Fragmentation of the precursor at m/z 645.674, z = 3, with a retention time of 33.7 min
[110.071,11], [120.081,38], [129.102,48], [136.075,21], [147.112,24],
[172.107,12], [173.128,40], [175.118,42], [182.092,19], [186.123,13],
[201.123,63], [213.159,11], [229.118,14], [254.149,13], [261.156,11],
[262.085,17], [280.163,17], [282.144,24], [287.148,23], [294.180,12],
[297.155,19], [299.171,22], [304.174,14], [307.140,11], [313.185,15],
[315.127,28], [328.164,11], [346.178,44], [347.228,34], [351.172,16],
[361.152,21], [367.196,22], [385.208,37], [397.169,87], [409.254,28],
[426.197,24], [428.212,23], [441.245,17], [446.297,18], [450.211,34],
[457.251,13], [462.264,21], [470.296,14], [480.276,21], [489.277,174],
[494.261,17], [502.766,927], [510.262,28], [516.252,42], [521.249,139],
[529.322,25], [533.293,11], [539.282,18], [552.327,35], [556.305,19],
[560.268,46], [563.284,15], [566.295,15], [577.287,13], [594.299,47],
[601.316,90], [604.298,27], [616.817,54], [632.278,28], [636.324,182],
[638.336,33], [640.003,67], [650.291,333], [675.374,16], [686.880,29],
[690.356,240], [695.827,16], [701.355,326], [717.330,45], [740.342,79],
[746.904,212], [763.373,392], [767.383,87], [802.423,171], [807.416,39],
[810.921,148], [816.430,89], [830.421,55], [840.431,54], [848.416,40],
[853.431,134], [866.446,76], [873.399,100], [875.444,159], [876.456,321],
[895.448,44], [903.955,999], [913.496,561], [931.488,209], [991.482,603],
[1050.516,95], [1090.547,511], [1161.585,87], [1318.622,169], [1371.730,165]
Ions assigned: imm. F 120.081, y1 175.118, b2 186.123, int(LD-CO) 201.123, int(LD) 229.118, int(LF) 261.156, b3-H2O 297.155, int(FR) 304.174, int(GEQ) 315.127, b4-NH3 426.197, int(GEQL) 428.212, y4 489.277, y8-NH3^2+ 494.261, y8^2+ 502.766, int(DFRP) 516.252, b5-NH3 539.282, b5 556.305, y5 604.298, y10^2+ 616.817, p-NH3^3+ 640.003, y11^2+ 690.356, y6 701.355, y12^2+ 746.904, b13^2+ 767.383, y13-NH3^2+ 802.423, y13^2+ 810.921, y7-NH3 840.431, y14-H2O^2+ 866.446, y14^2+ 875.444, y15-NH3^2+ 895.448, y15^2+ 903.955, b8 931.488
Interpretation: KGEQLFLDFRPDSNLR
Confidence in the match: 99%
PTMs: none
Theoretical neutral mass: 1934.0010 Da
Share of listed intensity explained: 45%
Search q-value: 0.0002
Protein: Eukaryotic translation initiation factor 3 subunit 7 (PPAR00522_LOCUS16816, A0A7S0YMD9)
Position in protein: 256-271
Precursor neutral mass: 1934.000 Da
Order not shown by the fragments: L7-D8, F9-R10, N14-L15

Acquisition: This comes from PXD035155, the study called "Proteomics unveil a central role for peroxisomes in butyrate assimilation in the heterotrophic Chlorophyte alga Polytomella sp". The sample under study is from Polytomella sp. SAG 198.80. Experimental condition: strain: SAG 198.80; material: cells; medium: HBP medium with butyrate (1 gC/L); time: exponential growth phase. enzyme=trypsin. The mass spectrometer used for acquisition was Q Exactive HF.